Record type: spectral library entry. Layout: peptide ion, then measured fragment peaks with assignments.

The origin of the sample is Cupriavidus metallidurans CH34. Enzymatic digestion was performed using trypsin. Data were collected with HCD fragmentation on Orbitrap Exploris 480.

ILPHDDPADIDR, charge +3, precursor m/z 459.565
934.464 | 100
933.462 | 43
916.406 | 32 y8
837.413 | 13
836.403 | 9
801.376 | 16 y7
773.439 | 10
691.345 | 10 b6
686.346 | 90 y6
673.345 | 21
602.302 | 25
589.295 | 13 y5
575.762 | 16 y10++
532.288 | 18
531.272 | 31
527.231 | 40 y9++
518.256 | 42 y4
465.173 | 52 internal PHDD
403.231 | 39 y3
400.231 | 21
368.118 | 18
332.164 | 9
290.147 | 10 y2
273.119 | 9 y2-NH3
272.172 | 28
255.145 | 20
253.095 | 16 internal HD
242.187 | 12
235.119 | 58 internal PH
233.129 | 11
227.176 | 13 b2
207.124 | 12 internal PH-CO
200.103 | 10
199.180 | 66 a2
175.119 | 64 y1
173.129 | 9
166.061 | 23
158.093 | 11 y1-NH3
155.081 | 12
147.113 | 9
Estimated confidence: 0.99

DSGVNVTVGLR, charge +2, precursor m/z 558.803
1012.554 | 3
914.543 | 14 y9
857.523 | 8 y8
769.421 | 4
758.452 | 100 y7
741.426 | 9 y7-NH3
740.439 | 3 y7-H2O
644.409 | 31 y6
545.341 | 58 y5
473.201 | 3 b5
456.169 | 4 b5-NH3
444.292 | 16 y4
428.175 | 4
396.225 | 3
359.157 | 7 b4
345.224 | 16 y3
331.161 | 12 a4
328.198 | 5 y3-NH3
313.149 | 6
297.156 | 3
271.141 | 6 internal GVN
260.087 | 23 b3
242.077 | 55 b3-H2O
214.119 | 10 internal VN
213.087 | 3
203.066 | 10 b2
201.123 | 3 internal VT
197.056 | 5
187.144 | 8
186.124 | 7 internal VN-CO
185.056 | 24 b2-H2O
175.119 | 17 y1
175.071 | 15 a2
157.096 | 5 internal GV
147.113 | 3
140.071 | 4
136.076 | 9
130.050 | 4
129.102 | 26 internal GV-CO
120.081 | 3
Estimated confidence: 0.99